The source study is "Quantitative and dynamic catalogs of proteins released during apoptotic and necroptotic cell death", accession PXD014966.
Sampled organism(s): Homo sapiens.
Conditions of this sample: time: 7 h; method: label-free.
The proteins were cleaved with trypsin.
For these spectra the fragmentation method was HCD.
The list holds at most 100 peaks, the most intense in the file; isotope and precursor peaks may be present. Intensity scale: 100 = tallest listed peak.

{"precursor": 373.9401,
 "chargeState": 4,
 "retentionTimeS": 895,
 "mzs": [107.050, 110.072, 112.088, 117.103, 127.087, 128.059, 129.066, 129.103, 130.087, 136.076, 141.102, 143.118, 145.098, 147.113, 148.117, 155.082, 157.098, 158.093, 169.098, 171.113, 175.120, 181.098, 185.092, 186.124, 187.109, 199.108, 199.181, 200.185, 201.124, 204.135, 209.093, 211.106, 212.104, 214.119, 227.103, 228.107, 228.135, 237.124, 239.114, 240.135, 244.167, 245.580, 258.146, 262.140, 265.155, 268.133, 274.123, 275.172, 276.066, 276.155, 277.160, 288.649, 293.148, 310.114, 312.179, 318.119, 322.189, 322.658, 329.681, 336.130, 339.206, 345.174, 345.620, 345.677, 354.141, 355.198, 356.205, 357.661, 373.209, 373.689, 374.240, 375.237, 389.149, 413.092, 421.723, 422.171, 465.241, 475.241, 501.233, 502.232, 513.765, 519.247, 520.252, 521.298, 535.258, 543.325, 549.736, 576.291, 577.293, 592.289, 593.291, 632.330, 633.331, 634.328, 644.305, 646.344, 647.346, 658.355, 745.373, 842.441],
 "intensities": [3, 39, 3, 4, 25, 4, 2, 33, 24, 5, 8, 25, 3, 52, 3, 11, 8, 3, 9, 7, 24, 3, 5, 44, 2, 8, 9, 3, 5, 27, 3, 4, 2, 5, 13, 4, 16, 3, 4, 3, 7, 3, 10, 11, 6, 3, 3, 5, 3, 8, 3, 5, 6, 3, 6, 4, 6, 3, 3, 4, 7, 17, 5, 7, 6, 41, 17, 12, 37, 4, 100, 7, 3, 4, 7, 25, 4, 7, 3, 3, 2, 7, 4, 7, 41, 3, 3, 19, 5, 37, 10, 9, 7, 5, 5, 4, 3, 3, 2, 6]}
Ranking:
1. IDTHPSPSHSSTVK 0.99
Molecular formula: C63H101N19O23
Precursor mass error: -0.3 ppm
Backbone bonds with an ion: 6 of 13
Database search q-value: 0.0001
Protein match: THO complex subunit 2 (THOC2, Q8NI27)
Residues: 1412-1425
Species: Homo sapiens
Precursor neutral mass: 1491.731 Da
Stretches of unproven order: I1-H4, P7-S8, S10-V13
Interpreted peaks: 110.072 = Imm-H; 129.103 = y1-18; 130.087 = y1-17; 147.113 = y1; 148.117 = y1 13C; 201.124 = a2; 211.106 = b2-18; 329.681 = y6(2+); 421.723 = y8(2+); 465.241 = y9(2+); 513.765 = y10(2+); 521.298 = y5; 658.355 = y6; 842.441 = y8